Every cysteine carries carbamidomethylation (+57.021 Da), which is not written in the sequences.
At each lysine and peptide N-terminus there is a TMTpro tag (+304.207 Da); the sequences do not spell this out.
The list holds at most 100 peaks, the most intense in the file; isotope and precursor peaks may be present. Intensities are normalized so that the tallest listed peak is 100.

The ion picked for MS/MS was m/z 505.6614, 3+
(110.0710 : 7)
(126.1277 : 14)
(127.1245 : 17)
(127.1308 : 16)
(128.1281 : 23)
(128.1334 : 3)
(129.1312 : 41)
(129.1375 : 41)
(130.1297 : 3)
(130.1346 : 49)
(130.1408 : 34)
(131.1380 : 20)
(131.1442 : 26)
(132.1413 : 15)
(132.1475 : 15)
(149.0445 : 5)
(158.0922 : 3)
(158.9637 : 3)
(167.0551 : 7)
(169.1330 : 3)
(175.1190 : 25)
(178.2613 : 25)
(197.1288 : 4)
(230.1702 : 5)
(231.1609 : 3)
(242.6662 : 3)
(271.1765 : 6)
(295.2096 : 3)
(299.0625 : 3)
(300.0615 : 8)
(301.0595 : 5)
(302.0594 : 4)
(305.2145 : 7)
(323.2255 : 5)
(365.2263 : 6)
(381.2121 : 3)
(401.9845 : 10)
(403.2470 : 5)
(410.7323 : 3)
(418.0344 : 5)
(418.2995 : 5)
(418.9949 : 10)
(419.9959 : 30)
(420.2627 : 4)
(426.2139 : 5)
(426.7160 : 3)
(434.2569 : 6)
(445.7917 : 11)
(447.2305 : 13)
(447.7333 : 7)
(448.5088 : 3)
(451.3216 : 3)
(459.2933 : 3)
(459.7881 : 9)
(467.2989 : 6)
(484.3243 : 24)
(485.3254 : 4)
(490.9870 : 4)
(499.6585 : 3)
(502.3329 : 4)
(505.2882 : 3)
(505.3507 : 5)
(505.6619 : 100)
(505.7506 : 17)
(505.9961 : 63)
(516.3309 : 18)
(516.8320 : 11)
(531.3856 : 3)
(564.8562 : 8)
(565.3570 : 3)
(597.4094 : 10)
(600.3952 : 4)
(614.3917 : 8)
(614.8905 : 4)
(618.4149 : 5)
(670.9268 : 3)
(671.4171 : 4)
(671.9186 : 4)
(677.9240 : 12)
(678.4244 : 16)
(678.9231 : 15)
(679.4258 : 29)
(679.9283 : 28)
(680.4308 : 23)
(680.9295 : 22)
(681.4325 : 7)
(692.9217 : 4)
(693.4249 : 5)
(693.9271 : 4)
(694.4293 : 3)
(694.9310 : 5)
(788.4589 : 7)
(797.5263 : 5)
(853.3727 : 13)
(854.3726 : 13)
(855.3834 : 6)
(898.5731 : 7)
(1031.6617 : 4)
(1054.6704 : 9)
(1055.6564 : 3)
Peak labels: 505.6619 precursor^3 | 505.9961 precursor^3+i | 130.1346 tag reporter | 129.1375 tag reporter | 129.1312 tag reporter | 130.1408 tag reporter | 131.1442 tag reporter | 175.1190 y1 | 484.3243 y4 | 128.1281 tag reporter | 131.1380 tag reporter | 516.3309 b7^2 | 127.1245 tag reporter | 127.1308 tag reporter | 132.1413 tag reporter | 132.1475 tag reporter | 126.1277 tag reporter | 516.8320 b7^2+i | 597.4094 y5 | 1054.6704 y10 | 459.7881 b6^2 | 614.3917 b9^2 | 564.8562 b8^2 | 898.5731 y8 | 788.4589 b5-17 | 305.2145 tag ion | 467.2989 y4-17 | 271.1765 y2-17 | 403.2470 b5^2 | 797.5263 y7 | 614.8905 b9^2+i | 1031.6617 b7 | 485.3254 y4+i | 231.1609 b1^2 | 158.0922 y1-17 | 565.3570 b8^2+i | 499.6585 precursor-18^3 | 242.6662 y4^2 | 128.1334 tag reporter | 130.1297 tag reporter | 670.9268 b10^2
Putative IDs:
- RGVTSILPVLR	99%
Calculated mass: 1513.9629 Da
Precursor error: -0.3 ppm
Intensity explained: 59%
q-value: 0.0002
Source protein: Stalled ribosome sensor GCN1 (Gcn1, E9PVA8)
Residues: 2259-2269
Order not fixed by the main ion series: G2-V3

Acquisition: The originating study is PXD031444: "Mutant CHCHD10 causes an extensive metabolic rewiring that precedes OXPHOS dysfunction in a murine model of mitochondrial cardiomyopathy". This sample is of Mus musculus origin. Experimental condition: material: heart. Proteins were digested with trypsin. Instrument: Orbitrap Fusion Lumos; fragmentation: HCD.